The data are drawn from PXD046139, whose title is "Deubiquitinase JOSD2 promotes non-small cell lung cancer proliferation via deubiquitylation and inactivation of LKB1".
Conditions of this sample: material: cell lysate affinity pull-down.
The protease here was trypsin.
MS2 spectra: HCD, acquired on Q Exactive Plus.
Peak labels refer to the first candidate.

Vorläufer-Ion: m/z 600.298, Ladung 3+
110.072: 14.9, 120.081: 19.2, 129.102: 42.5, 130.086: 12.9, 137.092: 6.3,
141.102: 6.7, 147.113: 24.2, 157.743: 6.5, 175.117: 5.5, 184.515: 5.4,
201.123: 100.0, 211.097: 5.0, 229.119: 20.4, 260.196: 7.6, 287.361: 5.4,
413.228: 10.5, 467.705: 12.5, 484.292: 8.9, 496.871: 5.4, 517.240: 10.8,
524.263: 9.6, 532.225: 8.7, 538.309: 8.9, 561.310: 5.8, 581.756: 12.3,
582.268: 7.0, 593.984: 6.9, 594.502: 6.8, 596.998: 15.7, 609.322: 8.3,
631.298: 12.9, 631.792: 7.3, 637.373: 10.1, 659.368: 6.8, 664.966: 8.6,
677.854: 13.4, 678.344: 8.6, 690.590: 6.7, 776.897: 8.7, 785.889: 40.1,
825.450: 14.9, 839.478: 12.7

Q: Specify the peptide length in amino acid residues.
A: The peptide is 15 residues long.

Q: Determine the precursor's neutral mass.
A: In daltons, 1797.872, from (m/z − 1.00728) × 3.

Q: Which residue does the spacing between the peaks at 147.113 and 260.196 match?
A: The residue mass of leucine or isoleucine (L/I) is 113.084, which matches the gap of 113.083.

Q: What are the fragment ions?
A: 147.113 y1; 260.196 y2; 538.309 y4; 637.373 y5; 609.322 y10++; 677.854 y11++; 785.889 y13++; 524.263 y13+++; 229.119 b2; 532.225 b9++; 581.756 b10++; 631.298 b11++; 129.102 y1-H2O; 130.086 y1-NH3; 776.897 y13-H2O++; 201.123 a2; 110.072 immonium H; 120.081 immonium F

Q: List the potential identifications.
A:
1. DISEHTHDQVVMFIK | very strong